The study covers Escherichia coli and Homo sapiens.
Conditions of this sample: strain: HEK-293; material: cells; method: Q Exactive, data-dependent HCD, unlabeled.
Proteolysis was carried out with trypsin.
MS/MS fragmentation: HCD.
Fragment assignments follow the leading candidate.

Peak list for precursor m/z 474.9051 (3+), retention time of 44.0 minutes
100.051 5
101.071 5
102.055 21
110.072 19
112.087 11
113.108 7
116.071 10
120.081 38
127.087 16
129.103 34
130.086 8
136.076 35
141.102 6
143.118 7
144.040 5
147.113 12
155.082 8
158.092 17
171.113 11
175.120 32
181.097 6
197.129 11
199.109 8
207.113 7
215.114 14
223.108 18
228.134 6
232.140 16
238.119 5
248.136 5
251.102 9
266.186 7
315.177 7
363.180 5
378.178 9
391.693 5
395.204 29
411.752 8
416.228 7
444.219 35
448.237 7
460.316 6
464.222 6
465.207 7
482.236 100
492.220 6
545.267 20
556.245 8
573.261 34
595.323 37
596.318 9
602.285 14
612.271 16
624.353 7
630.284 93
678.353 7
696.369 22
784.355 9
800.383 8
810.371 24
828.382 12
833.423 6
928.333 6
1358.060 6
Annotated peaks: 482.24 = y4, 630.28 = b5, 595.32 = y5, 444.22 = b3, 136.08 = immonium Y, 573.26 = b4, 175.12 = y1, 395.20 = y3, 810.37 = b7-H2O, 696.37 = y6, 102.06 = immonium E, 545.27 = a4, 223.11 = int. SY-CO, 158.09 = b2^2+, 232.14 = y2, 127.09 = int. GP-CO, 612.27 = b5-H2O, 602.29 = a5, 215.11 = y2-NH3, 828.38 = b7, 171.11 = int. PT-CO, 112.09 = immonium R-NH3, 378.18 = y3-NH3, 251.10 = int. SY, 199.11 = int. PT, 155.08 = int. GP, 315.18 = b2, 465.21 = y4-NH3, 678.35 = y6-H2O, 416.23 = a3, 833.42 = y8-NH3, 181.10 = int. PT-H2O, 464.22 = y4-H2O
Candidate peptides: {"(cam)-RTEEGPTLSYGR": "favoured"}
Measured neutral mass: 1421.693 Da